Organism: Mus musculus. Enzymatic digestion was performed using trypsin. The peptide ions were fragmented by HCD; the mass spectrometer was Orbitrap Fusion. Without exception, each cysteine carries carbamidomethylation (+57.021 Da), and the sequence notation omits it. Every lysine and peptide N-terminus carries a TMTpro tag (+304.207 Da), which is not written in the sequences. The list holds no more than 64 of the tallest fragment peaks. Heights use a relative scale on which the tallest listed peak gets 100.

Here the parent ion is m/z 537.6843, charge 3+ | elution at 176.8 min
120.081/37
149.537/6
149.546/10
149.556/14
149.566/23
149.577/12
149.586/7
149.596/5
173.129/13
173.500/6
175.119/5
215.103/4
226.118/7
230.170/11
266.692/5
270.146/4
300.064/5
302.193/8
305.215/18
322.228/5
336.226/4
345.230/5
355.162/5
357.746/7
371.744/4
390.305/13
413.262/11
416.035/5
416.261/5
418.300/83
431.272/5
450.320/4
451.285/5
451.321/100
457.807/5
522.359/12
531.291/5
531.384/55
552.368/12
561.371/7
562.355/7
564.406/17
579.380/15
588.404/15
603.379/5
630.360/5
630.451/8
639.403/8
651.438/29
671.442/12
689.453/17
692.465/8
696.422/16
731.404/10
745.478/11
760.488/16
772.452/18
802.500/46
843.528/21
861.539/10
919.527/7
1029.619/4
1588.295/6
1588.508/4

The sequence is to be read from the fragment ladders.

Precursor m/z = 537.6843, charge = 3+, neutral mass = 1610.031 Da.

y ladder, read from the C-terminal end, beginning with water plus a proton (19.018):
y1 451.321: +432.303 = K(+304.21)
y2 564.406: +113.085 = L/I
y3 651.438: +87.032 = S
The gap from the last y ion to the whole peptide (MH+) is 959.60, which corresponds to unidentified residues

b ions: N-terminus first, starting mass one proton (1.007):
b1 418.300: +417.293 = L/I with the terminal +304.21
b2 531.384: +113.084 = L/I
b3 588.404: +57.020 = G
b4 689.453: +101.049 = T
b5 760.488: +71.035 = A
b6 861.539: +101.051 = T

Across the two ladders, b 861.539 to the complement of y 651.438: 99.07 = V

The peptide in the match is LIGTATVSLK, at 1610.026 Da by calculation. These steps cannot tell L from I.

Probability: 99%
Fragment ions: 305.215 is cleaved tag, 390.305 is a1, 418.300 is b1, 451.321 is y1, 531.384 is b2, 564.406 is y2, 588.404 is b3, 651.438 is y3, 671.442 is b4-H2O, 689.453 is b4, 760.488 is b5, 843.528 is b6-H2O, 861.539 is b6